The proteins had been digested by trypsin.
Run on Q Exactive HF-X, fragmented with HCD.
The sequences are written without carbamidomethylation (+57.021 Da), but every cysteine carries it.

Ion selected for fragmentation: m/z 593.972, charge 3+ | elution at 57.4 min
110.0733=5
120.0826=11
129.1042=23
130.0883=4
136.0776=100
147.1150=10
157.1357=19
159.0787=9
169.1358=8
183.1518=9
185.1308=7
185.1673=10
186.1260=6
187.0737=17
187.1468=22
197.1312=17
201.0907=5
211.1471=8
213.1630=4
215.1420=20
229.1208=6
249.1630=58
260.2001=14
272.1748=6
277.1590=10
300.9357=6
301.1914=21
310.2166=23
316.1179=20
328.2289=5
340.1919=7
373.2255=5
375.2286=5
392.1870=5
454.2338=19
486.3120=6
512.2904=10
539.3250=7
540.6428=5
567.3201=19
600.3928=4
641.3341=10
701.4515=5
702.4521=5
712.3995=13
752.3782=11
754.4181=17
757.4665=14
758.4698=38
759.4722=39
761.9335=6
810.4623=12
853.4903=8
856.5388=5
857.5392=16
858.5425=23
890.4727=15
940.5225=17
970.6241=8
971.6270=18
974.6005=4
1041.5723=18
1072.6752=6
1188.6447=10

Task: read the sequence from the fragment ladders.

The precursor m/z of 593.972 at charge 3+ translates to a neutral mass of 1778.894 Da.

For the y series, read from the C-terminus and start from water plus a proton (19.018):
y1 147.1150: +128.0972 = K
y2 260.2001: +113.0851 = L/I
y3 375.2286: +115.0285 = D
y4 512.2904: +137.0618 = H
y5 641.3341: +129.0437 = E
y6 754.4181: +113.0840 = L/I
y7 853.4903: +99.0722 = V
y8 940.5225: +87.0322 = S
y9 1041.5723: +101.0498 = T
y10 1188.6447: +147.0724 = F
From the last y ion to the whole peptide (MH+): 591.26 = an unassigned stretch

For the b series, read from the N-terminus and start from a proton (1.007):
b2 277.1590: +276.1517 = a gap consistent with L/I + Y
b3 392.1870: +115.0280 = D

Joining the ladders at b 392.1870 and y 1188.6447: 200.08 = a gap consistent with A + E

From these steps alone: <276.1517>D<200.08>FTSVLEHDLK. L is written for L/I.

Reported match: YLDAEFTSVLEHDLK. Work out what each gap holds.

276.1517 Da is YL, whose residues add up to 276.147.
200.08 Da is AE, whose residues add up to 200.080.
The whole peptide comes to 1778.873 Da, against 1778.894 measured.

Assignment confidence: 99%
Peak annotations: 110.0733 = imm. H; 120.0826 = imm. F; 129.1042 = y1-H2O; 130.0883 = y1-NH3; 136.0776 = imm. Y; 147.1150 = y1; 249.1630 = a2; 260.2001 = y2; 277.1590 = b2; 316.1179 = int DAE; 375.2286 = y3; 392.1870 = b3; 512.2904 = y4; 641.3341 = y5; 752.3782 = y13²⁺; 754.4181 = y6; 853.4903 = y7; 940.5225 = y8; 1041.5723 = y9; 1188.6447 = y10
Likely co-fragmented peptide: ITLVGTLLTPR, 2+, precursor 592.38. Ions: 215.1420 = b2; 272.1748 = y2; 328.2289 = b3; 373.2255 = y3; 486.3120 = y4; 757.4665 = y7; 856.5388 = y8